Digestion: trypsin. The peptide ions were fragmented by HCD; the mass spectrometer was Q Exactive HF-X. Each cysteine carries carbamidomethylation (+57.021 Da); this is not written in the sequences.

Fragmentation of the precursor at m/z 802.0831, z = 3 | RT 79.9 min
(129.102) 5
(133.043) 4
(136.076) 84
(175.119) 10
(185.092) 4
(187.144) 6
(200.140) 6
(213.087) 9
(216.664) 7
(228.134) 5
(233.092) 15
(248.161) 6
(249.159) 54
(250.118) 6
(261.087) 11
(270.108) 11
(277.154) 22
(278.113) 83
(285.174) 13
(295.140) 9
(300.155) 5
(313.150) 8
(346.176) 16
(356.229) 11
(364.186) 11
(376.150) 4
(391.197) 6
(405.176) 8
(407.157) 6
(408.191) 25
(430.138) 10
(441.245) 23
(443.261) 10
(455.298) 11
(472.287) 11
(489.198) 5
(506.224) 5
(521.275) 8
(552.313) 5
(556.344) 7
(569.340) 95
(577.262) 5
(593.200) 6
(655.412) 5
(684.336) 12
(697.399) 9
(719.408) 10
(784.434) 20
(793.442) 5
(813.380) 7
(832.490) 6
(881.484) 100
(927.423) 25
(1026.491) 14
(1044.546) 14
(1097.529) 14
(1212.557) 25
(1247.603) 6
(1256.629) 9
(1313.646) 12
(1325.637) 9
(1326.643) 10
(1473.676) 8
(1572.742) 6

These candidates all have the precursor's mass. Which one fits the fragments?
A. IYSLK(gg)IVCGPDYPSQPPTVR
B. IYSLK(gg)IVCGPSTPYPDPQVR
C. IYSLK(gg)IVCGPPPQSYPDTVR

A - IYSLK(gg)IVCGPDYPSQPPTVR.

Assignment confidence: 99%
Peaks accounted for: 133.043 is C(cam) immonium; 136.076 is Y immonium; 175.119 is y1; 185.092 is int(PS); 213.087 is int(PD); 228.134 is y4-NH3++; 249.159 is a2; 270.108 is int(GPD); 277.154 is b2; 285.174 is y5++; 295.140 is int(PSQ-H2O); 313.150 is int(PSQ); 346.176 is b3-H2O; 356.229 is int(LK(gg)); 364.186 is b3; 376.150 is int(PDY); 430.138 is int(CGPD); 441.245 is y8++; 443.261 is int(SLK(gg)); 455.298 is int(K(gg)IV); 472.287 is y4; 552.313 is y5-NH3; 556.344 is int(SLK(gg)I); 569.340 is y5; 697.399 is y6; 719.408 is b5; 784.434 is y7; 832.490 is b6; 881.484 is y8; 1044.546 is y9; 1256.629 is y11; 1313.646 is y12; 1473.676 is y13; 1572.742 is y14